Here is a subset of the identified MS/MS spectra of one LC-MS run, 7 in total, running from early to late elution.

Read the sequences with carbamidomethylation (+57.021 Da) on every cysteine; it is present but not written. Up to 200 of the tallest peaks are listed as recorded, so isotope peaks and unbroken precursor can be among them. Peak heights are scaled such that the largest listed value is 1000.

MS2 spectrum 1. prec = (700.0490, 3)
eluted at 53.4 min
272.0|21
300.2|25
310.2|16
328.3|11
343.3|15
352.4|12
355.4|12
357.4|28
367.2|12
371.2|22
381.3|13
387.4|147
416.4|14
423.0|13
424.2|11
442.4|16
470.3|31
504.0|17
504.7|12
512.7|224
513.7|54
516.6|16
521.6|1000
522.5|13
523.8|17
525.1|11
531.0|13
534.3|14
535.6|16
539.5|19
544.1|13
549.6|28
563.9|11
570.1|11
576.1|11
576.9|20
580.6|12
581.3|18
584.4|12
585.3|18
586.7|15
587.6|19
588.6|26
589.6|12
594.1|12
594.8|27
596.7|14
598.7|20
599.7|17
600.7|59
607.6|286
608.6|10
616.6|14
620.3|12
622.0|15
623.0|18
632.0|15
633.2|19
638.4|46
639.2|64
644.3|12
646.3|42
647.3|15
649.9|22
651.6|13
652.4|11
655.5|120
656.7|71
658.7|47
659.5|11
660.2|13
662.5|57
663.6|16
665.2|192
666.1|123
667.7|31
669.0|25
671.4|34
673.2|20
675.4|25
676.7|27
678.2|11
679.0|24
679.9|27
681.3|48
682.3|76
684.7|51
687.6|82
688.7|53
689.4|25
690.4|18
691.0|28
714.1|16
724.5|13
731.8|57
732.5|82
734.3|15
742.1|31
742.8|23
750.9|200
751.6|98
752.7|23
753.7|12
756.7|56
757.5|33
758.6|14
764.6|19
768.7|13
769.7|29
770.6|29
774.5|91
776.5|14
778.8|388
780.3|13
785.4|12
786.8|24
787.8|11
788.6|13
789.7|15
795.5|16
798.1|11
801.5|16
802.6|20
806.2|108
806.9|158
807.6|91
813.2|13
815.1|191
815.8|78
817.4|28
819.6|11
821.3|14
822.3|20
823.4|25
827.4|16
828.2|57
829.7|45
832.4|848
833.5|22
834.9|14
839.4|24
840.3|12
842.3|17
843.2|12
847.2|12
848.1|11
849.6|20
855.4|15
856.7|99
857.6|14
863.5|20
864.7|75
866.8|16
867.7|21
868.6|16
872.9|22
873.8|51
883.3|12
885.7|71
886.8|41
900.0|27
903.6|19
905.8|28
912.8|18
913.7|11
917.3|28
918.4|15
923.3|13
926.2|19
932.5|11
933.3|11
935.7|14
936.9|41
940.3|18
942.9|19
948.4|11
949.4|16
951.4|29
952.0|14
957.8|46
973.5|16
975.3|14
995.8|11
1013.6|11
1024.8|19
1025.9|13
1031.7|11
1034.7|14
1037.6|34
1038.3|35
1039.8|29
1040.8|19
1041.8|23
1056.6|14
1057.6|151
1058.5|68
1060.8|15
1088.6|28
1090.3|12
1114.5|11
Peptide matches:
  ALDAVKTAN[Deamidated]GDQRVGVDIVR (probable, 95%)
Calculated mass: 2097.1178 Da
Matched intensity: 30%
Bond coverage: 8 of 19
Observed mass: 2097.125 Da
What each peak is:
m/z 387.4: y3
m/z 1041.8: y9
m/z 521.6: y9++
m/z 607.6: y11++
m/z 665.2: y12++
m/z 750.9: y14++
m/z 815.1: y15++
m/z 300.2: b3
m/z 371.2: b4
m/z 470.3: b5
m/z 885.7: b9
m/z 1057.6: b11
m/z 856.7: b17++
m/z 806.2: y15-H2O++
m/z 886.8: b9 iso1
m/z 1058.5: b11 iso1

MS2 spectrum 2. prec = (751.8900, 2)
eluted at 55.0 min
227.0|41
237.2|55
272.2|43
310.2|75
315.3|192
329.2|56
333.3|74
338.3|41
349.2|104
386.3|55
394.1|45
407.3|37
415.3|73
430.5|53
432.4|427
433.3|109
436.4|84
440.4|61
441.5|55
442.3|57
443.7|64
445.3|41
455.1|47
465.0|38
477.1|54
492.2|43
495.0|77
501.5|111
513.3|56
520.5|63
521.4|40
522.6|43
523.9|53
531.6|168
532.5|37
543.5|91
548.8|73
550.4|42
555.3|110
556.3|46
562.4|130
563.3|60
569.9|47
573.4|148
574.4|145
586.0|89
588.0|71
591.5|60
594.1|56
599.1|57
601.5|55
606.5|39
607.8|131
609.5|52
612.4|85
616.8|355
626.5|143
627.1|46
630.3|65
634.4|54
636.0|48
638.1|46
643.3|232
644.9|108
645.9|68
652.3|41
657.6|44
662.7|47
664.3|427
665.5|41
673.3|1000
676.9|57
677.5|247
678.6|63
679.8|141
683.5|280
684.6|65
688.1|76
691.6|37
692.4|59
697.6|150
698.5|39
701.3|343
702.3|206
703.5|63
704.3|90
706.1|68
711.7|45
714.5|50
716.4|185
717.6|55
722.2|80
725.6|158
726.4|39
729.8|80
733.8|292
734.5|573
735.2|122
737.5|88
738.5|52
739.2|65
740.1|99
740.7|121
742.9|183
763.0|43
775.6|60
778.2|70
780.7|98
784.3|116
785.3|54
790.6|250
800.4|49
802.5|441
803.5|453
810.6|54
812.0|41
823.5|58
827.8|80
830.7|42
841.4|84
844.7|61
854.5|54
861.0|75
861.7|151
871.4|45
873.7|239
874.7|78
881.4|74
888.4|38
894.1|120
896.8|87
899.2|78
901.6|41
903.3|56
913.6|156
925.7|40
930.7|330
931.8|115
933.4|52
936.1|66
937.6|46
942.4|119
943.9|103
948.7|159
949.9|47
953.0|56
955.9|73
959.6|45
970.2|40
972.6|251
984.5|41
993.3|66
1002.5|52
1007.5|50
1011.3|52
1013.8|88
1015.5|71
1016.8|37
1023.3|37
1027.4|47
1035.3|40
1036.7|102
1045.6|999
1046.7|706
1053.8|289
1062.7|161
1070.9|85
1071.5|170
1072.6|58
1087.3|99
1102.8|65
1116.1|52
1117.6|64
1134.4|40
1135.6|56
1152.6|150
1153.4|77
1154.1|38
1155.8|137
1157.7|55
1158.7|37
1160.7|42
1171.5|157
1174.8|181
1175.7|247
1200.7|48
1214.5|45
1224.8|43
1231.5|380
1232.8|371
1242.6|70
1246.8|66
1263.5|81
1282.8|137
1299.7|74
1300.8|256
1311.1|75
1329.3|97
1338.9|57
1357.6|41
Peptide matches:
  SALGEN[Deamidated]GAGTLVVEGK (secure, 99%)
Calculated mass: 1501.7624 Da
Matched intensity: 38%
Bond coverage: 11 of 15
Observed mass: 1501.765 Da
What each peak is:
m/z 333.3: y3
m/z 432.4: y4
m/z 531.6: y5
m/z 802.5: y8
m/z 873.7: y9
m/z 930.7: y10
m/z 1045.6: y11
m/z 1174.8: y12
m/z 1231.5: y13
m/z 616.8: y13++
m/z 673.3: y14++
m/z 272.2: b3
m/z 329.2: b4
m/z 573.4: b6
m/z 630.3: b7
m/z 701.3: b8
m/z 972.6: b11
m/z 1071.5: b12
m/z 1299.7: b14
m/z 315.3: y3-H2O
m/z 626.5: y6-H2O
m/z 913.6: y10-NH3
m/z 555.3: b6-H2O
m/z 612.4: b7-H2O
m/z 683.5: b8-H2O
m/z 841.4: b10-H2O
m/z 1152.6: b13-H2O
m/z 742.9: prec-H2O++
m/z 433.3: y4 iso1
m/z 532.5: y5 iso1
m/z 684.6: b8-H2O iso1
m/z 702.3: b8 iso1
m/z 874.7: y9 iso1
m/z 931.8: y10 iso1
m/z 1046.7: y11 iso1
m/z 1072.6: b12 iso1

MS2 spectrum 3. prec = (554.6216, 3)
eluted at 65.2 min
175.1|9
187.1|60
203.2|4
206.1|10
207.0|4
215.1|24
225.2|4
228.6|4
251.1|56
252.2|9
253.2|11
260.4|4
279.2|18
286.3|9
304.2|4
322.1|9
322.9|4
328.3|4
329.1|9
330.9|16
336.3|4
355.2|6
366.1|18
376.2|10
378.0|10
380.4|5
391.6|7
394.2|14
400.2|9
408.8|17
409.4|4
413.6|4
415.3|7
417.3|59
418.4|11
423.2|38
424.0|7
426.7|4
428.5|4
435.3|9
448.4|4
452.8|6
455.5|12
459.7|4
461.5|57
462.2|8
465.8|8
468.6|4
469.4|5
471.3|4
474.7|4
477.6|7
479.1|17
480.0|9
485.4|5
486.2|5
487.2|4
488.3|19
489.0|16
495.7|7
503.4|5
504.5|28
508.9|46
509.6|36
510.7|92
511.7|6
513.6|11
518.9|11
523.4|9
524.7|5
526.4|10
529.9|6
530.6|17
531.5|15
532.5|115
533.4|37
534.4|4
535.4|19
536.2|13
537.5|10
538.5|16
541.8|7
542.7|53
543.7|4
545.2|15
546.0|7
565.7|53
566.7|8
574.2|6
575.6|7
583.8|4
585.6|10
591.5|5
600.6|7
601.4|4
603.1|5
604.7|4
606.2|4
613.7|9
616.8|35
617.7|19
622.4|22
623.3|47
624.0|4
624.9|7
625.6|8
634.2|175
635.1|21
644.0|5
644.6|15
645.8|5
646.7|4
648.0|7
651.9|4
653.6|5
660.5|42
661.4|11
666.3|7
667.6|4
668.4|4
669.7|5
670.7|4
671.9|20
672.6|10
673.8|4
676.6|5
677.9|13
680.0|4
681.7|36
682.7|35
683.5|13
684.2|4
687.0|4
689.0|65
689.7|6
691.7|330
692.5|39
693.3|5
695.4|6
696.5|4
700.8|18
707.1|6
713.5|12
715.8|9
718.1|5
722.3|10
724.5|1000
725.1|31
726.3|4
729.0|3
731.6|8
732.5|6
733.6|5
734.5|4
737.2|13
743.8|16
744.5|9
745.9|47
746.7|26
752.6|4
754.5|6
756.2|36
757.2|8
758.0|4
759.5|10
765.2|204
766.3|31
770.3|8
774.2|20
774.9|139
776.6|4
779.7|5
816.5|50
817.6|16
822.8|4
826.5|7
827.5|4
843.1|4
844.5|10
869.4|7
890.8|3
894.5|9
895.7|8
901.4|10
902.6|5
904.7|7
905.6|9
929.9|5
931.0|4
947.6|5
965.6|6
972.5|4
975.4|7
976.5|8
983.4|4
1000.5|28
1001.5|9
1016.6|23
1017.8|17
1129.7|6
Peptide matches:
  MFDHISIGVKDLER selected as M+2 (probable, 90%)
Calculated mass: 1658.8450 Da
Matched intensity: 31%
Bond coverage: 9 of 13
Observed mass: 1660.843 Da (M+2 peak)
What each peak is:
m/z 417.3: y3
m/z 532.5: y4
m/z 660.5: y5
m/z 816.5: y7
m/z 1016.6: y9
m/z 508.9: y9++
m/z 565.7: y10++
m/z 634.2: y11++
m/z 691.7: y12++
m/z 765.2: y13++
m/z 510.7: y13+++
m/z 1000.5: b9
m/z 622.4: b11++
m/z 251.1: a2
m/z 418.4: y3 iso1
m/z 533.4: y4 iso1
m/z 661.4: y5 iso1
m/z 817.6: y7 iso1
m/z 1001.5: b9 iso1
m/z 1017.8: y9 iso1

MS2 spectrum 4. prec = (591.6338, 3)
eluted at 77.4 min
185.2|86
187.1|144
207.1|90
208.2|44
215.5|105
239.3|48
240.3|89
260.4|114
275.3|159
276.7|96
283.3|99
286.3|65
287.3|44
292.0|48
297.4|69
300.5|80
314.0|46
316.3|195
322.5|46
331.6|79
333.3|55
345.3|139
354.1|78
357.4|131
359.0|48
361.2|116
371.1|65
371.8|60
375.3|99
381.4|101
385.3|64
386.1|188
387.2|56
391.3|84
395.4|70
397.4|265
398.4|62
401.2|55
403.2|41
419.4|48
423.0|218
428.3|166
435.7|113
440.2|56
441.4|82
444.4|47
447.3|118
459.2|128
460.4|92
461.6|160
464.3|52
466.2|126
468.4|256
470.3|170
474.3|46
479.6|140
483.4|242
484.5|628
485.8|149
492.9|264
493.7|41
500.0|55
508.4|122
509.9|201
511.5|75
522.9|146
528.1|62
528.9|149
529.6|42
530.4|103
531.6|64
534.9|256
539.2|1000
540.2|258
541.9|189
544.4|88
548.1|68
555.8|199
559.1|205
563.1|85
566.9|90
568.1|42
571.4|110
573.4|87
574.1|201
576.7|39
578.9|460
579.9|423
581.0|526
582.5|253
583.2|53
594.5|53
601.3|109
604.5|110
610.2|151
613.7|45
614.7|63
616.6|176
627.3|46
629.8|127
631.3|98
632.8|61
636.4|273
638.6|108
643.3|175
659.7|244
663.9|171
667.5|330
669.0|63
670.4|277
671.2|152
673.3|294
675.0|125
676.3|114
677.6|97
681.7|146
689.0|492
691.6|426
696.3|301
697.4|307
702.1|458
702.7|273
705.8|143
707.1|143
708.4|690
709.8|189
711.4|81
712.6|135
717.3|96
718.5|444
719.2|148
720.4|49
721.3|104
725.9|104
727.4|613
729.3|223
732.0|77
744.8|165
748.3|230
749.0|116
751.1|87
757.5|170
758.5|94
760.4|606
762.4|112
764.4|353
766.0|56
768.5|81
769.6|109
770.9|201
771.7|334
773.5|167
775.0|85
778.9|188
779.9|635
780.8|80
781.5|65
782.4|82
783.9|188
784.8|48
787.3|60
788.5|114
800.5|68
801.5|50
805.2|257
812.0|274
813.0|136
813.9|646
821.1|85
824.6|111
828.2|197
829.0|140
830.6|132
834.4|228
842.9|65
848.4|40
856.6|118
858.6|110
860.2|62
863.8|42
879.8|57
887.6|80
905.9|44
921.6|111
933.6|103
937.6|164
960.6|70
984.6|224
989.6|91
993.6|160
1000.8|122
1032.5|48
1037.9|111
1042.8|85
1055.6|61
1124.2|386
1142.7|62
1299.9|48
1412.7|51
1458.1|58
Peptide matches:
  TIAALQADAEASFSHLQ (secure, 99%)
Calculated mass: 1771.8741 Da
Matched intensity: 16%
Bond coverage: 13 of 16
Observed mass: 1771.880 Da
What each peak is:
m/z 397.4: y3
m/z 484.5: y4
m/z 631.3: y5
m/z 718.5: y6
m/z 989.6: y9
m/z 779.9: y15++
m/z 286.3: b3
m/z 357.4: b4
m/z 470.3: b5
m/z 428.3: b9++
m/z 984.6: b10
m/z 492.9: b10++
m/z 1055.6: b11
m/z 1142.7: b12
m/z 689.0: b14++
m/z 757.5: b15++
m/z 813.9: b16++
m/z 187.1: a2
m/z 398.4: y3 iso1

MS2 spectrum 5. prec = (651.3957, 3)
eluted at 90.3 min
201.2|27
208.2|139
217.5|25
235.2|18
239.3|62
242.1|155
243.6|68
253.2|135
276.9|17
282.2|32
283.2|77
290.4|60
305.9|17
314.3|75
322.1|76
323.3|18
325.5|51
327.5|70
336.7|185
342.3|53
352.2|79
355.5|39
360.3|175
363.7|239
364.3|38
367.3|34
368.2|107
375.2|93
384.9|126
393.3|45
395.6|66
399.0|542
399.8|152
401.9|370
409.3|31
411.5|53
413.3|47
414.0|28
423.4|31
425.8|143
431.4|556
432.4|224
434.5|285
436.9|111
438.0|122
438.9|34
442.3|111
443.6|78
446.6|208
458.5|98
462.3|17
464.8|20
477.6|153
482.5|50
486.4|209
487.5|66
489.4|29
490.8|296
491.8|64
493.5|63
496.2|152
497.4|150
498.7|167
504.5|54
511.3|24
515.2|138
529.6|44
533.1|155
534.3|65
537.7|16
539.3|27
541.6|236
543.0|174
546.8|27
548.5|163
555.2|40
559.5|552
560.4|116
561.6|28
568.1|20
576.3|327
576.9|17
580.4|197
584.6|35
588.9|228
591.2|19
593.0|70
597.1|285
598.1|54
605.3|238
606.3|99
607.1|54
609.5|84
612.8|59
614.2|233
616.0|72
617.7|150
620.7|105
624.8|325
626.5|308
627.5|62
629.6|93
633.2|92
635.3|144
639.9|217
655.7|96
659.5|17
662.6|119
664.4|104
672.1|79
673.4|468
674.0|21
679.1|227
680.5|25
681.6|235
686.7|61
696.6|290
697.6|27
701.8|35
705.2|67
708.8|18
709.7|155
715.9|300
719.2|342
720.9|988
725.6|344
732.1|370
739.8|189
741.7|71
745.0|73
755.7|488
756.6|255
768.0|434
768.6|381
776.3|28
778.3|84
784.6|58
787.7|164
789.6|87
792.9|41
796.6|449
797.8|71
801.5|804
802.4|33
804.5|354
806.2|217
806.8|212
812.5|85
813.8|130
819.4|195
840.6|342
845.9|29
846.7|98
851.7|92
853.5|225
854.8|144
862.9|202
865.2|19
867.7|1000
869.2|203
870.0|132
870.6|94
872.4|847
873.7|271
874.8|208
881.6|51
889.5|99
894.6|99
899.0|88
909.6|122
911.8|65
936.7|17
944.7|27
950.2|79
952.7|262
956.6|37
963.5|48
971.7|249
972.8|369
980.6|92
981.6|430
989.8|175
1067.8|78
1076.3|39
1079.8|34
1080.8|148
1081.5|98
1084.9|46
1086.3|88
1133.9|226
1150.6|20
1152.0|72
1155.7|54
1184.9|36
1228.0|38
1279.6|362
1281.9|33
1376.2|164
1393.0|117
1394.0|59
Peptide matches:
  RGIDLAVAAIVAELKANAR selected as M+1 (probable, 90%)
Calculated mass: 1950.1374 Da
Matched intensity: 26%
Bond coverage: 11 of 18
Observed mass: 1951.165 Da (M+1 peak)
What each peak is:
m/z 360.3: y3
m/z 431.4: y4
m/z 559.5: y5
m/z 801.5: y7
m/z 971.7: y9
m/z 486.4: y9++
m/z 1084.9: y10
m/z 543.0: y10++
m/z 1155.7: y11
m/z 614.2: y12++
m/z 755.7: y15++
m/z 442.3: b4
m/z 626.5: b6
m/z 725.6: b7
m/z 399.0: b8++
m/z 867.7: b9
m/z 434.5: b9++
m/z 1079.8: b11
m/z 576.3: b12++
m/z 1393.0: b14
m/z 342.3: y3-H2O
m/z 787.7: b16-H2O++
m/z 796.6: b8 or b16++
m/z 432.4: y4 iso1
m/z 560.4: y5 iso1
m/z 627.5: b6 iso1
m/z 802.4: y7 iso1
m/z 1394.0: b14 iso1

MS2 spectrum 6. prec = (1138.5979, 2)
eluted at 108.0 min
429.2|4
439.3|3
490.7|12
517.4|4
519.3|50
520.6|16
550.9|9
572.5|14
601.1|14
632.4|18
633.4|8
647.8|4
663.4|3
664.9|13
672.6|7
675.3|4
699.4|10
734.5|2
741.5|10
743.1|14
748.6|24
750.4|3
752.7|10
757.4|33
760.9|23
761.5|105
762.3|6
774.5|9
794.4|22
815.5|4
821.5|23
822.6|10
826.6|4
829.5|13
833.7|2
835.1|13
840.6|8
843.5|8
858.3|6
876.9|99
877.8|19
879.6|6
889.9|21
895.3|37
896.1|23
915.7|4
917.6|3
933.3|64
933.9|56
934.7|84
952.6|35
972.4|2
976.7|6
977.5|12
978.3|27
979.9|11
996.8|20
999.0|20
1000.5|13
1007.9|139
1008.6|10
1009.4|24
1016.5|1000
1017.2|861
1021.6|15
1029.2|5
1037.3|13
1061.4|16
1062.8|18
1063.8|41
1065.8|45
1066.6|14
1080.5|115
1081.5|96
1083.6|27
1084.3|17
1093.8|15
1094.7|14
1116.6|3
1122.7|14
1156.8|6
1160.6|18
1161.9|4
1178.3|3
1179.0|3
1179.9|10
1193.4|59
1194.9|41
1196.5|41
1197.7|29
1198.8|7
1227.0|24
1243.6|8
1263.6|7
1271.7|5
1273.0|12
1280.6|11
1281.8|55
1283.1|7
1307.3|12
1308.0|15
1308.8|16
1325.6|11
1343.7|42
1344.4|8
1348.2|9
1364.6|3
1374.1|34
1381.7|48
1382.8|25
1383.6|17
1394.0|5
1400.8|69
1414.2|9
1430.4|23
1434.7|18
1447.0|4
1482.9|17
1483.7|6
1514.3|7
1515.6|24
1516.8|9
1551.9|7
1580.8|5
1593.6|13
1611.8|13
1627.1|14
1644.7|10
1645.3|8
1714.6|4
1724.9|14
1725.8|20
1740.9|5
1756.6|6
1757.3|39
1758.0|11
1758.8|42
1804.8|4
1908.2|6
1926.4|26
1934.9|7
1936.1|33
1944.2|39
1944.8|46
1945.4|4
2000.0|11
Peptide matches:
  MLPPILETTSLFGN[Deamidated]ELWWK (secure, 99%)
Calculated mass: 2275.1599 Da
Matched intensity: 42%
Bond coverage: 11 of 18
Observed mass: 2275.181 Da
What each peak is:
m/z 519.3: y3
m/z 761.5: y5
m/z 933.3: y7
m/z 1080.5: y8
m/z 1193.4: y9
m/z 1381.7: y11
m/z 1016.5: y17++
m/z 794.4: b7
m/z 895.3: b8
m/z 996.8: b9
m/z 1083.6: b10
m/z 1196.5: b11
m/z 1343.7: b12
m/z 1400.8: b13
m/z 1515.6: b14
m/z 1944.2: b17
m/z 1007.9: y17-H2O++ or y17-NH3++
m/z 762.3: y5 iso1
m/z 1081.5: y8 iso1
m/z 1516.8: b14 iso1

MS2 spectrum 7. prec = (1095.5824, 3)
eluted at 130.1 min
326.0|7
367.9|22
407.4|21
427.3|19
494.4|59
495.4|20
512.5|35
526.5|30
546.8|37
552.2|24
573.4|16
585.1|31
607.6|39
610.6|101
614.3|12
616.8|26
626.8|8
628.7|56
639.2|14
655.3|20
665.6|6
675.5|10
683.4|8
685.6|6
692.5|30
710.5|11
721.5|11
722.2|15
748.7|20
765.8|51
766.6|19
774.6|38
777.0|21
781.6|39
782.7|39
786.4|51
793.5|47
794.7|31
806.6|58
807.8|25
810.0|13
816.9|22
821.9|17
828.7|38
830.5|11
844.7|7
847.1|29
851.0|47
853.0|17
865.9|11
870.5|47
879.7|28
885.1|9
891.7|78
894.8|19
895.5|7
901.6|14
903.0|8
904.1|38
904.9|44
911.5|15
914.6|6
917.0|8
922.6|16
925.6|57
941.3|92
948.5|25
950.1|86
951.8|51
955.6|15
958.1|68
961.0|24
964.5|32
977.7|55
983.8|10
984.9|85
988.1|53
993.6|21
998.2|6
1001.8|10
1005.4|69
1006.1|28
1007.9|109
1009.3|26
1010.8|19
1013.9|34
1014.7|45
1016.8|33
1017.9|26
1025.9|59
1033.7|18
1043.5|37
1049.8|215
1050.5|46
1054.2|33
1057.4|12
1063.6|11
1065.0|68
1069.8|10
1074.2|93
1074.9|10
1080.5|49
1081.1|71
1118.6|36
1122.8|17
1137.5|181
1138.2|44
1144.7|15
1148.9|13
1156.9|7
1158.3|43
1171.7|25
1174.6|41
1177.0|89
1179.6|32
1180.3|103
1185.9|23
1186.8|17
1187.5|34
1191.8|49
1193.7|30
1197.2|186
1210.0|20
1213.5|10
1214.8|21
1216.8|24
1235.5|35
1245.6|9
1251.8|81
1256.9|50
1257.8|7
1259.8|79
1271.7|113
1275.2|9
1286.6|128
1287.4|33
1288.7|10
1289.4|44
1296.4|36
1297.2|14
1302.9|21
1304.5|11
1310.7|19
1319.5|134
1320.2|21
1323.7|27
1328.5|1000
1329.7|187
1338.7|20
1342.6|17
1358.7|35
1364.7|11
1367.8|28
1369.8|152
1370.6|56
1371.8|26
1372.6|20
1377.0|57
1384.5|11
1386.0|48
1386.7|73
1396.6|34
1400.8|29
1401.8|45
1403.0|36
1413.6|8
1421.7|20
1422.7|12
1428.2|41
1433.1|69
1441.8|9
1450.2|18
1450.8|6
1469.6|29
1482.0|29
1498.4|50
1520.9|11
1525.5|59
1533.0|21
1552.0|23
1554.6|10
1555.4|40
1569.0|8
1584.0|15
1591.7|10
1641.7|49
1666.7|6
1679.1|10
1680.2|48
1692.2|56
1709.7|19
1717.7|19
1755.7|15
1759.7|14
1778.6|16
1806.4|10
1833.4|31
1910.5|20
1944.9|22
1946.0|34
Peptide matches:
  VTAIKDPATLPHRELGVDIAMECTGIFTAR selected as M+2 (probable, 90%)
Calculated mass: 3281.6901 Da
Matched intensity: 23%
Bond coverage: 8 of 29
Observed mass: 3283.725 Da (M+2 peak)
What each peak is:
m/z 494.4: y4
m/z 1369.8: y12
m/z 1137.5: y20++
m/z 1193.7: y21++
m/z 1328.5: y24++
m/z 1400.8: b13
m/z 1049.8: b20++
m/z 1338.7: b25++
m/z 1319.5: y24-H2O++ or y24-NH3++
m/z 495.4: y4 iso1

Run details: Bacteroid proteomes of near isogenic Rhizobium leguminosarum strains were compared between pea nodules (bv. viciae A34) and common bean nodules (bv. phaseoli 4292). Absolute protein abundance was measured with a Hi3 spike-in standard, using three biological replicates each run three times. Experimental condition: material: root nodule bacteroids. The protein sample was treated with trypsin for digestion. The measurements used LTQ Orbitrap as the mass spectrometer and CID for fragmentation. Expect fragment mass errors of up to 0.5 m/z.